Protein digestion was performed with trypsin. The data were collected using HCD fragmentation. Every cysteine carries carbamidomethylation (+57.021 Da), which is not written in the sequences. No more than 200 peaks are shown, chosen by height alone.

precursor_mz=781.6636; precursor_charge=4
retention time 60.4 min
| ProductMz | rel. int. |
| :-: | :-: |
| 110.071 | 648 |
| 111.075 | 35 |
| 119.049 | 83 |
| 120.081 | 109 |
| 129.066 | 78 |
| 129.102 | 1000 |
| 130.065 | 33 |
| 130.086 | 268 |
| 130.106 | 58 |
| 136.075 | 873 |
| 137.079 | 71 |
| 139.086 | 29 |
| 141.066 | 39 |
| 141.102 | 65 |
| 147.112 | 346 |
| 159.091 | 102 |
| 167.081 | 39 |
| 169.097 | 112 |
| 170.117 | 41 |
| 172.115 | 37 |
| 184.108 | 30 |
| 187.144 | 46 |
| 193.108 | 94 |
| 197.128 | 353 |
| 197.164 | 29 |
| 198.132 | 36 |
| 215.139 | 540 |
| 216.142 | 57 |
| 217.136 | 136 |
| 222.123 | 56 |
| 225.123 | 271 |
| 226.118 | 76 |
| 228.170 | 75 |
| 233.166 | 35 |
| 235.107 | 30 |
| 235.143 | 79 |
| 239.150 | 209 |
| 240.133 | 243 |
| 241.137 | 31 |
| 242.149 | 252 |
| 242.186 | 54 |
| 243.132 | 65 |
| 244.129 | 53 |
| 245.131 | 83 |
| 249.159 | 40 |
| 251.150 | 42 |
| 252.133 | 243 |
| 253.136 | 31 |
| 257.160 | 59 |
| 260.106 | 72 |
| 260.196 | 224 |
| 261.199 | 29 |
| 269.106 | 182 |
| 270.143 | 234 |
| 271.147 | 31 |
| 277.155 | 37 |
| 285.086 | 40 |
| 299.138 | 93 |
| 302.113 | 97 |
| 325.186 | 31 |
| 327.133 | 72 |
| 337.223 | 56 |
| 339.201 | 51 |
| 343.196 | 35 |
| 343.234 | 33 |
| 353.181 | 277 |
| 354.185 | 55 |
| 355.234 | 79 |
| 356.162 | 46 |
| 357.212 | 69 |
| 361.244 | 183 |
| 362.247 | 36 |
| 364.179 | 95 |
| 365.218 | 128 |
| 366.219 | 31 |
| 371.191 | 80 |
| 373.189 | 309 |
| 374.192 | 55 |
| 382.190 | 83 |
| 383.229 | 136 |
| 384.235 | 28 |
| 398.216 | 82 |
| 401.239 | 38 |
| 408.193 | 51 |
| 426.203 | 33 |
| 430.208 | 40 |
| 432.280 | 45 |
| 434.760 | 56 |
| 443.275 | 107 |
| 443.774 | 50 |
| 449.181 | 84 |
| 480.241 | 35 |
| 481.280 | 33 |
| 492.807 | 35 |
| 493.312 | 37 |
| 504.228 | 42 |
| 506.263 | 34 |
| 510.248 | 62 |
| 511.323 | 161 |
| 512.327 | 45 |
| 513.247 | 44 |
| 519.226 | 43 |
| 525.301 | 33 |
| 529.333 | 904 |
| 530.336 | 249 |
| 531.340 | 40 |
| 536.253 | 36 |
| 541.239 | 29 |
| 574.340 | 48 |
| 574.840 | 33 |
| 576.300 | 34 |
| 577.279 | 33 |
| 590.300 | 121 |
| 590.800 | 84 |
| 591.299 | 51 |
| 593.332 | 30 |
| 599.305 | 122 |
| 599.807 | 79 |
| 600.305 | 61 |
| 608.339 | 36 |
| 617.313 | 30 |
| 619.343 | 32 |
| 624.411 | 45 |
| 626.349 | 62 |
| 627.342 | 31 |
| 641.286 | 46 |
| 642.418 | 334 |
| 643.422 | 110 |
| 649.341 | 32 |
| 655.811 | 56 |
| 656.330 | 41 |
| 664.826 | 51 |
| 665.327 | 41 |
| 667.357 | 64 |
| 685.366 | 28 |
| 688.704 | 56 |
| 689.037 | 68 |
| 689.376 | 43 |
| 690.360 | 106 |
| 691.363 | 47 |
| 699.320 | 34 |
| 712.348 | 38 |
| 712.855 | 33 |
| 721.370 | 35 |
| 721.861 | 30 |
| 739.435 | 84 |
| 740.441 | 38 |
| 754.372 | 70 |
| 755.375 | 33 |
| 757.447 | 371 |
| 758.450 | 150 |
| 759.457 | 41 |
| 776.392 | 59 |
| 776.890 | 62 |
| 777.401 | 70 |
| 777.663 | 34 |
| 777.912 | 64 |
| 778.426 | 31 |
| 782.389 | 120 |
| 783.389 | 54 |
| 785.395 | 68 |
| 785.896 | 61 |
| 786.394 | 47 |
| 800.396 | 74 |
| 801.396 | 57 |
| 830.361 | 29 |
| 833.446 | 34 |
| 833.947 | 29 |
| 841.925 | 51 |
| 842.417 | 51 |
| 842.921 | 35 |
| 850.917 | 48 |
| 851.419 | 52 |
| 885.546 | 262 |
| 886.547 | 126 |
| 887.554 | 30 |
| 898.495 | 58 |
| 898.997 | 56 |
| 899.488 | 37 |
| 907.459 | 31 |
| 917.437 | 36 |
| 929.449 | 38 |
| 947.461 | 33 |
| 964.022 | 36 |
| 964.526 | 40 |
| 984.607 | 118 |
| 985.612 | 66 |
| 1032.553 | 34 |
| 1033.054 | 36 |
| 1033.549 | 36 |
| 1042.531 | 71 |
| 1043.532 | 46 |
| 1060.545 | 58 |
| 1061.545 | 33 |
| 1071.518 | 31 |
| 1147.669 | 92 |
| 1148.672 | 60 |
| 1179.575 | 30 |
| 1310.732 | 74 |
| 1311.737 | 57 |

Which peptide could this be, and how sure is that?
ELQKWDFIHMIQMLYYVKDIPATLK 0.99

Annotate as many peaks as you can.
110.07: immonium H
111.08: immonium H M+1
120.08: immonium F
129.10: y_1-H2O
130.09: y_1-NH3
130.11: y_1-H2O M+1
136.08: immonium Y
137.08: immonium Y M+1
141.10: int. PA-CO
147.11: y_1
159.09: immonium W
169.10: int. PA
215.14: a_2
216.14: a_2 M+1
217.14: int. MI-CO
225.12: b_2-H2O
228.17: int. VK
242.15: int. LQ
242.19: y_2-H2O
243.13: b_2
244.13: int. KD
245.13: int. MI
249.16: int. LY-CO
251.15: int. IH
252.13: int. PAT-H2O
253.14: int. PAT-H2O M+1
257.16: int. QK
260.11: int. QM
260.20: y_2
261.20: y_2 M+1
269.11: int. HM
270.14: int. PAT
271.15: int. PAT M+1
277.16: int. LY
299.14: int. YY-CO
302.11: int. WD
327.13: int. YY
343.20: a_3
343.23: y_3-H2O
353.18: b_3-H2O
354.19: b_3-H2O M+1
357.21: int. KDI
361.24: y_3
362.25: y_3 M+1
371.19: b_3
373.19: int. MIQ
374.19: int. MIQ M+1
382.19: int. IHM
383.23: y_10+++
398.22: int. FIH
408.19: int. MLY
426.20: int. YYV
430.21: int. KWD
432.28: y_4
434.76: y_8-NH3++
443.28: y_8++
443.77: y_8++ M+1
449.18: int. WDF
481.28: b_4-H2O
492.81: y_9++
493.31: y_9++ M+1
504.23: int. MIQM
506.26: int. YVKD
510.25: int. HMIQ
511.32: y_5-H2O
512.33: y_5-H2O M+1
513.25: int. DFIH
529.33: y_5
530.34: y_5 M+1
531.34: y_5 M+2
536.25: int. QMLY
574.34: y_10++
574.84: y_10++ M+1
577.28: int. KWDF
590.30: b_9-H2O++
590.80: b_9-H2O++ M+1
591.30: b_9-H2O++ M+2
599.31: b_9++
599.81: b_9++ M+1
600.31: b_9++ M+2
624.41: y_6-H2O
642.42: y_6
643.42: y_6 M+1
664.83: b_10++
665.33: b_10++ M+1
667.36: b_5-H2O
685.37: b_5
688.70: y_17+++
689.04: y_17+++ M+1
689.38: y_17+++ M+2
721.37: b_11++
739.44: y_7-H2O
740.44: y_7-H2O M+1
757.45: y_7
758.45: y_7 M+1
759.46: y_7 M+2
776.39: b_12-H2O++
776.89: b_12-NH3++
777.40: parent-NH3++++
785.40: b_12++
785.90: b_12++ M+1
786.39: b_12++ M+2
800.40: b_6
801.40: b_6 M+1
833.45: y_14-NH3++
833.95: y_14-NH3++ M+1
850.92: b_13++
851.42: b_13++ M+1
885.55: y_8
886.55: y_8 M+1
887.55: y_8 M+2
898.50: y_15++
899.00: y_15++ M+1
907.46: b_14++
929.45: b_7-H2O
947.46: b_7
964.02: y_16++
964.53: y_16++ M+1
984.61: y_9
985.61: y_9 M+1
1032.55: y_17++
1033.05: y_17++ M+1
1033.55: y_17++ M+2
1042.53: b_8-H2O
1043.53: b_8-H2O M+1
1060.55: b_8
1061.55: b_8 M+1
1147.67: y_10
1148.67: y_10 M+1
1310.73: y_11
1311.74: y_11 M+1

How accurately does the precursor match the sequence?
Calc. m/z 781.6657, error -2.7 ppm.

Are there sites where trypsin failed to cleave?
2 left uncut: after K4 and K18.